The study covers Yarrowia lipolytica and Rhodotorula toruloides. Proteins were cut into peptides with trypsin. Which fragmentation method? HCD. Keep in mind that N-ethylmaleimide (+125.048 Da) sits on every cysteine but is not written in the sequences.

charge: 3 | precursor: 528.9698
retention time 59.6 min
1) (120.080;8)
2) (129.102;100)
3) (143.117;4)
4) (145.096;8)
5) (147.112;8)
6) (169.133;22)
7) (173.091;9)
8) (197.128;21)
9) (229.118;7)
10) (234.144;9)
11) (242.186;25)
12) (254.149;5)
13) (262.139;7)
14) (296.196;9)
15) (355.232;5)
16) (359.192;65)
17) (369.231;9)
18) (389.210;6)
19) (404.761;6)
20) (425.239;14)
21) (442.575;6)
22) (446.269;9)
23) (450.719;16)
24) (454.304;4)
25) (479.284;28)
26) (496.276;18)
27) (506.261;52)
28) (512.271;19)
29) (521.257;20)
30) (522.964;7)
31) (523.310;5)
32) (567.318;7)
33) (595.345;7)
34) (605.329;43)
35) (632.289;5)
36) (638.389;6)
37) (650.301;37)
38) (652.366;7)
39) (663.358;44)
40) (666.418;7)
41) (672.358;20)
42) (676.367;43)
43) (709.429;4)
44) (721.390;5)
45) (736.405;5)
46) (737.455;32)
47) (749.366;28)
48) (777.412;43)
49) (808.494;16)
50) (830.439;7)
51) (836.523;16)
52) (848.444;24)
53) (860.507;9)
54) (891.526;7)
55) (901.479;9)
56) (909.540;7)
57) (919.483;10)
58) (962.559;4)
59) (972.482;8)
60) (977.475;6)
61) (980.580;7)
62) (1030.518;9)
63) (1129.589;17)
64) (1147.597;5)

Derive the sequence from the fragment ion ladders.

The 3+ precursor ion, m/z 528.9698, has neutral mass 1583.888 Da.

y ions in order from the C-terminus, measured from water plus a proton (19.018):
y1 147.112: +128.094 = K
y2 262.139: +115.027 = D
y3 359.192: +97.053 = P
y4 506.261: +147.069 = F
y5 605.329: +99.068 = V
y6 676.367: +71.038 = A
y7 777.412: +101.045 = T
y8 848.444: +71.032 = A
y9 919.483: +71.039 = A
y11 1147.597: +228.114 = a gap that fits D + L/I, or E + V (order open)
How far from the last y ion to MH+? 437.30 = a stretch of undetermined residues

b-ion ladder, read starting at the N-terminus, from a single proton (1.007):
b2 242.186: +241.179 = a gap that fits K + L/I (order open)
b? 666.418: +424.232 = a stretch of undetermined residues
b? 737.455: +71.037 = A
b? 808.494: +71.039 = A
b? 909.540: +101.046 = T
b? 980.580: +71.040 = A

Between the cleavages of b 242.186 and y 1147.597, by the precursor mass: 196.12 = a gap that fits P + V (order open)

Combined: [gap 241.179][gap 196.12][gap 228.114]AATAVFPDK. These steps give only the mass of each gap.

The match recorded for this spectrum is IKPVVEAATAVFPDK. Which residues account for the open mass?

The gap of 241.179 is IK, calculated 241.179.
The gap of 196.12 is PV, calculated 196.121.
The gap of 228.114 is VE, calculated 228.111.
Its calculated mass is 1583.892 Da, and the precursor gives 1583.888.

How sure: almost certain
Labelled peaks: 147.112 = y1; 262.139 = y2; 359.192 = y3; 506.261 = y4; 605.329 = y5; 676.367 = y6; 777.412 = y7; 389.210 = y7++; 848.444 = y8; 919.483 = y9; 1147.597 = y11; 672.358 = y13++; 736.405 = y14++; 242.186 = b2; 666.418 = b6; 737.455 = b7; 369.231 = b7++; 808.494 = b8; 909.540 = b9; 980.580 = b10; 129.102 = y1-H2O; 830.439 = y8-H2O; 901.479 = y9-H2O; 1030.518 = y10-H2O; 1129.589 = y11-H2O; 663.358 = y13-H2O++; 891.526 = b9-H2O; 446.269 = b9-H2O++; 962.559 = b10-H2O; 522.964 = parent-H2O+++; 145.096 = internal AT-CO; 169.133 = internal PV-CO; 173.091 = internal AT; 197.128 = internal PV; 229.118 = internal VE; 296.196 = internal PVV; 425.239 = internal PVVE; 496.276 = internal PVVEA; 120.080 = immonium F